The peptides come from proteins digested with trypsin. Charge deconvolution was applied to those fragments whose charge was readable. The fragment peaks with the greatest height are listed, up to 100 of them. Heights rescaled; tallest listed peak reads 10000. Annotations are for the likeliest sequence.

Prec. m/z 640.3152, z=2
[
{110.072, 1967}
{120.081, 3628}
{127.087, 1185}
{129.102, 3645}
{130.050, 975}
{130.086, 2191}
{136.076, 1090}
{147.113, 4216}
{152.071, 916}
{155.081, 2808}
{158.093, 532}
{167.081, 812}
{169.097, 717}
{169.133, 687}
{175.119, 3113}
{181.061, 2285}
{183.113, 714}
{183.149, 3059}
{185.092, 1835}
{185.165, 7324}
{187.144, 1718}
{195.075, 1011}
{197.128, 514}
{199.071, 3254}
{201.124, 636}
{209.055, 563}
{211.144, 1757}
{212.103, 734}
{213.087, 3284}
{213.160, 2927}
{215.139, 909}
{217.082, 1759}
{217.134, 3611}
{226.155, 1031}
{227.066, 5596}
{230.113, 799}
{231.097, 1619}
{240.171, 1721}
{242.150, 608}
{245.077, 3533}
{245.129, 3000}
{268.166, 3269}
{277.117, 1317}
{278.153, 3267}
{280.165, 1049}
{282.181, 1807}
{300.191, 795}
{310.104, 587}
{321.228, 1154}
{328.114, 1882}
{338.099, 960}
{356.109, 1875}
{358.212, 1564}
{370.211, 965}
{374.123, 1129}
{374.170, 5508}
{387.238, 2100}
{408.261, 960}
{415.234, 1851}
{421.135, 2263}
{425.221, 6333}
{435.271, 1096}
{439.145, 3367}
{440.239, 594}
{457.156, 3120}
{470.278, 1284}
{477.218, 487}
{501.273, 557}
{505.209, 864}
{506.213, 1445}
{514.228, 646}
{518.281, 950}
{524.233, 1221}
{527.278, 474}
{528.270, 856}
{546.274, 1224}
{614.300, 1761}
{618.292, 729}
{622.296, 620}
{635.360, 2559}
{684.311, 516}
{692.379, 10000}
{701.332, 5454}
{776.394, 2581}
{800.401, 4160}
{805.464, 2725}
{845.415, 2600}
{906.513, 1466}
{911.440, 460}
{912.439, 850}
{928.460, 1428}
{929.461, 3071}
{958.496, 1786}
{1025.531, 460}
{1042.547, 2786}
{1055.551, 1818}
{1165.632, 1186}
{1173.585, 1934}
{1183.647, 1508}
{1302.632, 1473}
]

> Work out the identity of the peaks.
{"120.081": "imm(F)", "129.102": "y1-H2O", "130.086": "y1-NH3", "147.113": "y1", "217.082": "a2", "227.066": "b2-H2O", "245.077": "b2", "268.166": "internal IGP", "278.153": "y2", "356.109": "b3-H2O", "358.212": "internal PIF", "374.123": "b3", "415.234": "internal GPIF", "425.221": "y3", "457.156": "b4-H2O", "518.281": "y9^2+", "635.360": "y5", "692.379": "y6", "805.464": "y7", "906.513": "y8"}

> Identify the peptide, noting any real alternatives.
EDETIGPIFMK - 99%